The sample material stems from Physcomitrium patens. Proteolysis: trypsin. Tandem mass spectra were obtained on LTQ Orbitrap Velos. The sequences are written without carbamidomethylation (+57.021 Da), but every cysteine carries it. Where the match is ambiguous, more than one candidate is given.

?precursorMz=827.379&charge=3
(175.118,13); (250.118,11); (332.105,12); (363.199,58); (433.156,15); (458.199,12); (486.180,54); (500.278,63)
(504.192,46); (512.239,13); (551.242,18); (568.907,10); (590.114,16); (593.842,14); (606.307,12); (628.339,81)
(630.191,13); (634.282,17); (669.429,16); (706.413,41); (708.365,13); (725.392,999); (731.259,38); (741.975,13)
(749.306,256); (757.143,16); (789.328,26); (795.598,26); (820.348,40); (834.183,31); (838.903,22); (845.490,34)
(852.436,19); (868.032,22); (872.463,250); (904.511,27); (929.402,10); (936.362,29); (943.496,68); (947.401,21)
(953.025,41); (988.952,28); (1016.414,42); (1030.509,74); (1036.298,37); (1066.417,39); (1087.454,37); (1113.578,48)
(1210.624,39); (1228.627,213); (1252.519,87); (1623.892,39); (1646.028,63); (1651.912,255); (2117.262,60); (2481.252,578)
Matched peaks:
175.118 y1
332.105 b3
363.199 y7++
433.156 b4
486.180 b5-H2O
500.278 y4
504.192 b5
606.307 y12-NH3++
628.339 y6
708.365 y7-NH3
725.392 y7
789.328 b8
872.463 y8
943.496 y9
1210.624 y12-H2O
1228.627 y12
Peptide: SEDTAPTSGGYADPTSAFPGAPIDR [99%]
Monoisotopic mass: 2479.1139 Da
Intensity explained: 47%
Bonds covered: 11 of 24
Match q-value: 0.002
Observed mass: 2479.115 Da
Stretches of unproven order: S1-D3, P6-S8, G9-D13, P14-S16, G20-A21, P22-D24